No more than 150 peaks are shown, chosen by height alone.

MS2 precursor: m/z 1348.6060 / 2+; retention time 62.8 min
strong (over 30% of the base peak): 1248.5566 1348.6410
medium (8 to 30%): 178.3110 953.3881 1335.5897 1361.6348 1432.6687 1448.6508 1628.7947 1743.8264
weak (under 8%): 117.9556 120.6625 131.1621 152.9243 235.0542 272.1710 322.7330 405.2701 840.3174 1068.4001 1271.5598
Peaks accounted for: y2 (272.1710) | b9 (840.3174) | b10 (953.3881) | b11 (1068.4001) | y12 (1248.5566) | b14 (1335.5897) | y13 (1361.6348) | y14 (1432.6687) | b15 (1448.6508) | y16 (1628.7947) | y17 (1743.8264)
Top hit: DSM(ox)ASSSTGLDPVALPYGSQNGADSPR (confidence 0.90)
Molecular formula: C110H174N32O45S
Calculated monoisotopic mass: 2695.2032 Da
Explained intensity: 74%
Backbone bonds with an ion: 7 of 26
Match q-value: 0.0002
Neutral mass: 2695.197 Da
Order not shown by the fragments: D1-G9, P12-V13, P16-S25, P26-R27

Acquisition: Species in the dataset: Yarrowia lipolytica and Rhodotorula toruloides. Experimental condition: strain: IFO0880; material: cells; method: label-free data-dependent acquisition, Orbitrap Fusion Lumos. Protease for the digest: trypsin. Fragmentation | HCD.